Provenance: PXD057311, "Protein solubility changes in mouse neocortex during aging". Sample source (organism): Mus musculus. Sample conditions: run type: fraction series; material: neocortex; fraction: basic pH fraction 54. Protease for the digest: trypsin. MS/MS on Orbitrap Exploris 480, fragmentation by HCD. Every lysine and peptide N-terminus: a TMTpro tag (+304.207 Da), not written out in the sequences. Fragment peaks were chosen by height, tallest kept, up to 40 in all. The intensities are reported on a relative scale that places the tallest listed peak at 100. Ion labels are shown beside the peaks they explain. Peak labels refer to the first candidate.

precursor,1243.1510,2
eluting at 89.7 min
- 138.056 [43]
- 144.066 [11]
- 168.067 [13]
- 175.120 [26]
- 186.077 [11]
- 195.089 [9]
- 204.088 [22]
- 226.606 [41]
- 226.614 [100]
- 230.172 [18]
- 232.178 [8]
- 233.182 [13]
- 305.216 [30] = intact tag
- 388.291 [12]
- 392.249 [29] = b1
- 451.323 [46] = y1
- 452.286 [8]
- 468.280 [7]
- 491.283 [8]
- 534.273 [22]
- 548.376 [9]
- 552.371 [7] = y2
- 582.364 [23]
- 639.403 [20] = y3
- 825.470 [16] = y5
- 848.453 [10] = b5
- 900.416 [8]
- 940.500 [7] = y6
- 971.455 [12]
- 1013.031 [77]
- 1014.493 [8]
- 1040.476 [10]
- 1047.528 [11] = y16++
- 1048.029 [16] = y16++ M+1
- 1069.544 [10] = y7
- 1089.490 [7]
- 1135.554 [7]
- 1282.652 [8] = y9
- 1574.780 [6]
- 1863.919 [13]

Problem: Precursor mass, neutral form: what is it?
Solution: A neutral mass of 2484.287 Da follows from (m/z − 1.00728) × 2.

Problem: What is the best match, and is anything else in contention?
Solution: SPPFDNQLNVEDADSTK
Match confidence: 0.99
Could also be: none found

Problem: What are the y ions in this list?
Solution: y1, y2, y3, y5, y6, y7, y9 and y16.